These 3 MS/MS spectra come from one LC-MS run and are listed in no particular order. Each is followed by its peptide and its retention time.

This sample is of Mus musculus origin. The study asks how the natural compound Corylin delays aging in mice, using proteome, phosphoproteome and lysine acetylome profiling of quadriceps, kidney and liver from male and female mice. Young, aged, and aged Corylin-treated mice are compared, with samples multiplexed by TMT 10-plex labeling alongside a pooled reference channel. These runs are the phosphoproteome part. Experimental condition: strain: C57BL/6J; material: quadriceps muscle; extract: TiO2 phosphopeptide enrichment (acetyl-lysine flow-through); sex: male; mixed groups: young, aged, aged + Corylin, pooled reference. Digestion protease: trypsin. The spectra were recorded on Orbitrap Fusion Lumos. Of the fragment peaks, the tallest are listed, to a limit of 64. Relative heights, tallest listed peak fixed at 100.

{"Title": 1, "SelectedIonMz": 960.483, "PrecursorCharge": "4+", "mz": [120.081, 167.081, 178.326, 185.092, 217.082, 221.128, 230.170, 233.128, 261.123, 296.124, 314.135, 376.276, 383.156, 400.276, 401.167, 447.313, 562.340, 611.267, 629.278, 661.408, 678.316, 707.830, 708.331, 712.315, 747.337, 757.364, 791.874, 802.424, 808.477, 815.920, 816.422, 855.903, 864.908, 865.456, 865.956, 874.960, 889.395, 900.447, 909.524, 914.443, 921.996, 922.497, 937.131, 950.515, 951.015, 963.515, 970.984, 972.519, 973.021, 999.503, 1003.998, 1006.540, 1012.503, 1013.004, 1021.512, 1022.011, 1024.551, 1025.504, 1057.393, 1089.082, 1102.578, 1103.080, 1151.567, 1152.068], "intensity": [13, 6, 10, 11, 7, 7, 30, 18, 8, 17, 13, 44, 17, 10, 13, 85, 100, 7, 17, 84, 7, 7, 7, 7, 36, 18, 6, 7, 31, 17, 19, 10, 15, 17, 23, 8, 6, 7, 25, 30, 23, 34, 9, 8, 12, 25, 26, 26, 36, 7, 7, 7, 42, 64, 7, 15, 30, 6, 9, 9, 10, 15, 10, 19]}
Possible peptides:
1) (+229.16)-GIC(+45.99)ES(+79.97)PDK(+229.16)VSQVLTPYPSESLDTFVDAK(+229.16), probability 99%
Peak identities: 562.340 is y3 | 447.313 is y2 | 661.408 is y4 | 1013.004 is b14-NH3++ | 376.276 is y1 | 1012.503 is b14-H2O++ | 973.021 is b14-H3PO4++ isotope | 747.337 is b5-H3PO4 | 922.497 is b13-H3PO4++ isotope | 808.477 is y5 | 914.443 is b12++ | 1024.551 is y7 | 230.170 is tag ion | 972.519 is b14-H3PO4++ | 970.984 is b13++ | 909.524 is y6 | 865.956 is b12-H3PO4++ isotope | 921.996 is b13-H3PO4++ | 816.422 is b11-H3PO4++ isotope | 1152.068 is b16++ isotope | 757.364 is b9++ | 233.128 is int PY-CO | 629.278 is int PSESLD | 865.456 is b12-H3PO4++ | 815.920 is b11-H3PO4++ | 296.124 is int PSE-H2O | 1103.080 is b16-H3PO4++ isotope | 864.908 is b11++ | 1022.011 is b14++ isotope | 401.167 is int PSES | 120.081 is immonium F | 314.135 is int PSE | 185.092 is int PS | 855.903 is b11-H2O++ | 400.276 is b2 | 1102.578 is b16-H3PO4++ | 1151.567 is b16++ | 1057.393 is b7 | 261.123 is int PY | 678.316 is b4 | 708.331 is b8++ isotope | 707.830 is b8++ | 217.082 is int SE | 1021.512 is b14++ | 167.081 is int PS-H2O | 791.874 is b10-H2O++
RT: 78.3 min

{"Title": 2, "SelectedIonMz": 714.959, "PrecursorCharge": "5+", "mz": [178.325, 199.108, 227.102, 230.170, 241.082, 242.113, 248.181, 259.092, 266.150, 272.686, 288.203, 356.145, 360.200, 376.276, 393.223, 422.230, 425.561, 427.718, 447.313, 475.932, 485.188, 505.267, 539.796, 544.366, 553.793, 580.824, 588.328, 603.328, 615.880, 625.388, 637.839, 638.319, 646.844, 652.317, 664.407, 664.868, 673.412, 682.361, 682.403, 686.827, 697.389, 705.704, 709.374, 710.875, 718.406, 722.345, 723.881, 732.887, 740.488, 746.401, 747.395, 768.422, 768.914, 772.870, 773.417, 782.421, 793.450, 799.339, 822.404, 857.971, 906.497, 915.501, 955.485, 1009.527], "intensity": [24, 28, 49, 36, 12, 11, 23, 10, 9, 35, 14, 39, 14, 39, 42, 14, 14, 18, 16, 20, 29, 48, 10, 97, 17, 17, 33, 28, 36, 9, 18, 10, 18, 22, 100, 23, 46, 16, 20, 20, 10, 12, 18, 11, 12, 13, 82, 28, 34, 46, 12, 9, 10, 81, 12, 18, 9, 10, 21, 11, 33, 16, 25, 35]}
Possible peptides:
1) (+229.16)-RSDSAPPS(+79.97)PVSATVPEEEPPAPRS(+79.97)PVPAK(+229.16), probability 99%
Peak identities: 664.407 is y11-H3PO4++ | 544.366 is y3 | 772.870 is b13-H2O++ | 227.102 is int PE | 505.267 is b8-H3PO4++ | 746.401 is b5 | 356.145 is int PEE | 376.276 is y1 | 230.170 is tag ion | 615.880 is y10-H3PO4++ | 272.686 is y3++ | 1009.527 is b8-H3PO4 | 740.488 is y5 | 588.328 is b3 | 906.497 is y15-H3PO4++ | 485.188 is int PEEE | 603.328 is b10-H3PO4++ | 732.887 is b13-H3PO4++ | 199.108 is int PE-CO | 955.485 is y15++ | 664.868 is y10++ | 652.317 is b10++ | 822.404 is b14-H2O++ | 475.932 is y11+++ | 686.827 is b11-H2O++ | 646.844 is b11-H3PO4++ | 782.421 is b14-H3PO4++ | 553.793 is b9-H3PO4++ | 580.824 is y8++ | 682.361 is b12-H3PO4++ | 447.313 is y2 | 422.230 is b6++ | 722.345 is b12-H2O++ | 718.406 is a5 | 241.082 is int EE-H2O | 857.971 is y14-H3PO4++ | 259.092 is int EE | 768.914 is y12-H2O++ | 793.450 is y13-H3PO4++ | 266.150 is int APP
RT: 42.4 min

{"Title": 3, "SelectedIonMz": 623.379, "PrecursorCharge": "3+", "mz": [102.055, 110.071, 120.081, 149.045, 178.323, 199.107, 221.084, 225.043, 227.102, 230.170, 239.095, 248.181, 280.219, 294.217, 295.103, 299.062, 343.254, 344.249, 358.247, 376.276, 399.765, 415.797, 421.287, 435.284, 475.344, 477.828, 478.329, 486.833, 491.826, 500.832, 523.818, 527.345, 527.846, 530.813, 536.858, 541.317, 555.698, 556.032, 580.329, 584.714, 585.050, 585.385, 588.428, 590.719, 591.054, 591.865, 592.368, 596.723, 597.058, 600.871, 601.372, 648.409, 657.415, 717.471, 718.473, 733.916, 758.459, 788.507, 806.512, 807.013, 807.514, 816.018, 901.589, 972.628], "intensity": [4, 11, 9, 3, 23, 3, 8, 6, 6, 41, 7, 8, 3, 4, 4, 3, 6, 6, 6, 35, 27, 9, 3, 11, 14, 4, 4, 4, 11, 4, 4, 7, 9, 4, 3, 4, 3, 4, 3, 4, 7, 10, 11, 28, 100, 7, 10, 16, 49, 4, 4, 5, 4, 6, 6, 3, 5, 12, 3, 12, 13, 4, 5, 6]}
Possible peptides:
1) (+229.16)-K(+229.16)QT(+79.97)ALAELVK(+229.16), probability 99%
Peak identities: 230.170 is tag ion | 376.276 is y1 | 590.719 is precursor-H3PO4+++ | 399.765 is b3-H3PO4++ | 475.344 is y2 | 788.507 is y5 | 491.826 is b5-H3PO4++ | 435.284 is b4-H3PO4++ | 588.428 is y3 | 592.368 is y9-H3PO4++ | 527.846 is b6-H3PO4++ isotope | 527.345 is b6-H3PO4++ | 591.865 is b7-H3PO4++ | 358.247 is b2++ | 972.628 is y7 | 717.471 is y4 | 648.409 is b8-H3PO4++ | 901.589 is y6 | 102.055 is immonium E | 294.217 is b1++
RT: 58.8 min